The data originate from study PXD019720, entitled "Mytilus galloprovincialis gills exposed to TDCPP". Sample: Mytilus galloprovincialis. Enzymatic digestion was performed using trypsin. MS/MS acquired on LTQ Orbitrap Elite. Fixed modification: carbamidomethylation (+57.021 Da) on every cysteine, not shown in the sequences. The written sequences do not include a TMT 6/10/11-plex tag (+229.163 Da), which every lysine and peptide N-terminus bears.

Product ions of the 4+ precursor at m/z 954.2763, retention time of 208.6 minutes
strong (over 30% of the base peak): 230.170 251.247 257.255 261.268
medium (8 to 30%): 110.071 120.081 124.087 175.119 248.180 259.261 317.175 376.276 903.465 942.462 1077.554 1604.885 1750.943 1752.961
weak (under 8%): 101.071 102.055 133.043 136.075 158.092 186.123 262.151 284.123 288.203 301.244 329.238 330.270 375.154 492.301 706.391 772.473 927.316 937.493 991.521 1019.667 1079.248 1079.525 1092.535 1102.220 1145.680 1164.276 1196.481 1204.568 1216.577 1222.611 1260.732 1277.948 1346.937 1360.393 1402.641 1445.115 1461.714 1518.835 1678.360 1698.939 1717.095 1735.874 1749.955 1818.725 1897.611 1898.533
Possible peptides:
1) VYGLKNIQAEEMVEFSSGLKGMALNLER	very likely
PTMs: only the fixed ones
Chemical formula: C161[13C]12H284N39[15N]3O49S2
Theoretical neutral mass: 3813.0777 Da
Error: -0.4 ppm
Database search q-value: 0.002
Protein match: ATP synthase subunit alpha (MGAL_10B056553, A0A8B6CRC1)
Location: 82-109
Organism: Mytilus galloprovincialis
Observed mass: 3813.076 Da
Order taken from the database: G3-K5, N6-F15, S16-L19, G21-E27
Ion assignments:
  175.119 y1
  903.465 y8
  1260.732 y9
  1604.885 y13
  329.238 b1
  492.301 b2
  1019.667 b5
  158.092 y1-NH3
  301.244 a1
  101.071 immonium Q
  102.055 immonium E
  120.081 immonium F
  136.075 immonium Y
  230.170 cleaved tag